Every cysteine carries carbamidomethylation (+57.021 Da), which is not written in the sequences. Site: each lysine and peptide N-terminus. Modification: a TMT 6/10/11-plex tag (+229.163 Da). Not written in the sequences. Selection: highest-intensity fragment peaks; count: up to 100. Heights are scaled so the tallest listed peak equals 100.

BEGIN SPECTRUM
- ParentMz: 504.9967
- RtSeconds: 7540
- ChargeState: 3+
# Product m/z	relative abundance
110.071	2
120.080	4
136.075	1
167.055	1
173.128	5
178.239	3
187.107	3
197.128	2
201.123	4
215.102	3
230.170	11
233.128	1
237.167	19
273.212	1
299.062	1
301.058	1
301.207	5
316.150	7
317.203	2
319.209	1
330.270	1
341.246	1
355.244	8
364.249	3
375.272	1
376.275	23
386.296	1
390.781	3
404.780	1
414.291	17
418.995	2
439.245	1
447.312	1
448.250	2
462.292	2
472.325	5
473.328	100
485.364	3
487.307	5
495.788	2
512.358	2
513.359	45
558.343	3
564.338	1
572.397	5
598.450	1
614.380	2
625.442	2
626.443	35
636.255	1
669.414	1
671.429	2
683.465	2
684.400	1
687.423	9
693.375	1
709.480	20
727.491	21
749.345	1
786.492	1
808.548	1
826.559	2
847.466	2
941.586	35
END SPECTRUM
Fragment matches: 376.275 is y1 +K, 473.328 is y2 +P, 237.167 is y2 2+, 572.397 is y3 +V, 687.423 is y4 +D, 786.492 is y5 +V, 301.207 is b1 +A, 414.291 is b2 +L, 513.359 is b3 +V, 626.443 is b4 +I, 727.491 is b5 +T, 826.559 is b6 +V, 941.586 is b7 +D, 669.414 is y4-H2O, 709.480 is b5-H2O, 808.548 is b6-H2O, 273.212 is a1, 386.296 is a2, 485.364 is a3, 598.450 is a4, 173.128 is internal TV-CO, 187.107 is internal VD-CO, 197.128 is internal VP, 201.123 is internal TV, 215.102 is internal VD, 316.150 is internal TVD, 230.170 is cleaved tag
Proposed peptides:
1) ALVITVDVPK [99%]
Modifications: only the fixed ones
Matched intensity: 83%
Backbone bonds with an ion: 9 of 9
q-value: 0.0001
Protein: FMN hydroxy acid dehydrogenase domain-containing protein (HAO2, A0ABI8A0E3)
Protein positions: 152-161
Species: Felis catus
Neutral mass: 1511.968 Da

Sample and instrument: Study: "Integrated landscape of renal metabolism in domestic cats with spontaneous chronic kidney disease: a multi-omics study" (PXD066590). The sample material stems from Felis catus. Sample conditions: material: kidney medulla. Enzyme used for proteolysis: trypsin. Instrument | Orbitrap Fusion Lumos.